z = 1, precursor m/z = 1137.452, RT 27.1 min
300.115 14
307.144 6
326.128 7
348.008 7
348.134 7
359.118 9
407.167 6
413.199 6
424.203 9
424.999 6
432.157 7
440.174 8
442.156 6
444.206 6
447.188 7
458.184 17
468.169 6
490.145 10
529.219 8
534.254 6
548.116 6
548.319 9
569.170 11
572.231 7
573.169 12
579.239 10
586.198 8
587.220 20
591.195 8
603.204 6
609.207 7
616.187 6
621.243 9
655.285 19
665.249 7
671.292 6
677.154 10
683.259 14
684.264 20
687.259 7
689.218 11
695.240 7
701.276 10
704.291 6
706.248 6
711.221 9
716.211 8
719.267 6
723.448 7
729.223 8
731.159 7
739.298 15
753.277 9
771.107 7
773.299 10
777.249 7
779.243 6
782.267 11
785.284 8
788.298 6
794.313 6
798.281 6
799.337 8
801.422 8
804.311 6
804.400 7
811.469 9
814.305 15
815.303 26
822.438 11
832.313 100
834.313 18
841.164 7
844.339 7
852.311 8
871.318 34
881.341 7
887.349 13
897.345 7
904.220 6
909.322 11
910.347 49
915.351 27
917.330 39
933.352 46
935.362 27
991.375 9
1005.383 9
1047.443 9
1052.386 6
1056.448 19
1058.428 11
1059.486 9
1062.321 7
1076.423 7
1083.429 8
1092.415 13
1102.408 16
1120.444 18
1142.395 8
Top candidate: EVDGGENMTW, 99%
Elemental formula: C47H68N12O19S
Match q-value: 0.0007
From protein: Anion exchange protein 2 (SLC4A2, P04920)
Species: Homo sapiens
Measured neutral mass: 1136.445 Da
Assigned peaks:
794.31  y7
909.32  y8
458.18  b5
587.22  b6
701.28  b7
832.31  b8
933.35  b9
719.27  y6-18
991.38  y9-17
440.17  b5-18
683.26  b7-18
684.26  b7-17
814.31  b8-18
815.30  b8-17
915.35  b9-18
804.31  a8
1120.44  precursor-17
359.12  int(DGGE)
432.16  int(GENM)

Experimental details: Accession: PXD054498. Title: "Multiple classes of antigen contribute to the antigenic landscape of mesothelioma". Sampled organism(s): Homo sapiens. Conditions of this sample: material: pleural effusion cells; clinical group: epithelioid malignant pleural mesothelioma; extract: HLA class I peptides (W6/32 immunoprecipitation). Proteolytic digestion was not part of the sample preparation. Instrument | Bruker Daltonics timsTOF series.